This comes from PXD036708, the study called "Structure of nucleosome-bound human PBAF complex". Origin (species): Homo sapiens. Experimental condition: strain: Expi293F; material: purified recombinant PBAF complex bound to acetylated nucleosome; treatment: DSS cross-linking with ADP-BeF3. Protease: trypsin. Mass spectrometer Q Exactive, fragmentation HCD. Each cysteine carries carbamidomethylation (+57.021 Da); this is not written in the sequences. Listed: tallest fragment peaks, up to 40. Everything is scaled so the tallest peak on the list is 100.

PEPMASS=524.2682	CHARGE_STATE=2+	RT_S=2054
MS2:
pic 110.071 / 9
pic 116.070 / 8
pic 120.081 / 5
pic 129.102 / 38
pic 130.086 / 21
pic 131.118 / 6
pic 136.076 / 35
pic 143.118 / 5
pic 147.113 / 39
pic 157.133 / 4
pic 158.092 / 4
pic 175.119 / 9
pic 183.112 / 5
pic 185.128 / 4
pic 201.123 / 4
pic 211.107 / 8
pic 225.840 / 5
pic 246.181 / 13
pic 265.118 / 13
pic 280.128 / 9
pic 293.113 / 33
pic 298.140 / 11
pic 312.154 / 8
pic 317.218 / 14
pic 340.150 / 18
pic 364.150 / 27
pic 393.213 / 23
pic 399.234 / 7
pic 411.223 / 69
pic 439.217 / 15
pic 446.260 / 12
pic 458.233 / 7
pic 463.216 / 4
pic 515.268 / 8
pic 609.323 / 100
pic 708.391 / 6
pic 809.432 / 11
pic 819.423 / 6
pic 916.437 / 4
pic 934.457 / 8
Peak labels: 147.113 y1 +K, 246.181 y2 +V, 317.218 y3 +A, 446.260 y4 +E, 609.323 y5 +Y, 708.391 y6 +V, 934.457 y8 +N(-nh3)E, 211.107 b2 +LN(-nh3), 340.150 b3 +E, 439.217 b4 +V, 129.102 y1-H2O, 130.086 y1-NH3, 819.423 y7-H2O, 916.437 y8-H2O, 183.112 a2, 312.154 a3, 411.223 a4, 515.268 precursor-H2O^2+, 265.118 internal YE-CO, 293.113 internal YE, 364.150 internal YEA, 463.216 internal VYEA, 136.076 imm. Y
Candidate sequences:
- LN(-nh3)EVYEAVK	moderate, 75%
- something unlisted	very low, 25%
Measured neutral mass: 1046.522 Da